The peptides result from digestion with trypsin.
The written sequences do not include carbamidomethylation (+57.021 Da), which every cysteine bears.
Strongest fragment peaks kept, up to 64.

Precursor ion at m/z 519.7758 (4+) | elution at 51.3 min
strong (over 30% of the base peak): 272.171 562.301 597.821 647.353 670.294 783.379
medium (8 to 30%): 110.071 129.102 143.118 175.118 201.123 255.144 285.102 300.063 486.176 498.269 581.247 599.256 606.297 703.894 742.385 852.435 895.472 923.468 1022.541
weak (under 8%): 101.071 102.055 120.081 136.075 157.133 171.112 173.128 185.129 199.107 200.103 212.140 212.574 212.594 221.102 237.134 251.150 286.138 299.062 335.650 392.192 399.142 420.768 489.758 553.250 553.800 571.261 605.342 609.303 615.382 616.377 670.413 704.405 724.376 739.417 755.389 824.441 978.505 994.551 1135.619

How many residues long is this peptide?
Residues: 19.

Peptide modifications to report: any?
Yes, it bears oxidation on M1.

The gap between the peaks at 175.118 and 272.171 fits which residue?
The residue matching the gap of 97.053 is proline (P), residue mass 97.053.

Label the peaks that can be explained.
102.055  imm. E
110.071  imm. H
120.081  imm. F
143.118  internal VA-CO
157.133  internal LA-CO
171.112  internal VA
173.128  internal SL-CO
175.118  y1
185.129  internal LA
200.103  internal AGA
201.123  internal SL
221.102  b2-CH4SO
255.144  y2-NH3
272.171  y2
285.102  b2
335.650  b6++
392.192  b7++
399.142  b3
486.176  b4
489.758  y8-NH3++
498.269  y4
562.301  y10++
571.261  a5
581.247  b5-H2O
597.821  y11++
599.256  b5
606.297  b6-CH4SO
647.353  y12++
670.294  b6
703.894  y13++
704.405  y13++ isotope
724.376  y6-H2O
739.417  y14++
742.385  y6
755.389  a7
783.379  b7
978.505  y8-NH3

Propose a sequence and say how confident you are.
M[+15.9949]HNSLAIVAGAPRPFPEPR (secure, 99%)

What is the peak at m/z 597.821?
The ion at m/z 597.821 is y11++, corresponding to the last 11 residues (AGAPRPFPEPR), charge 2+.

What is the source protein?
Double zinc ribbon and ankyrin repeat-containing protein 1 (Dzank1, Q8C008, Mus musculus), residues 418 to 436.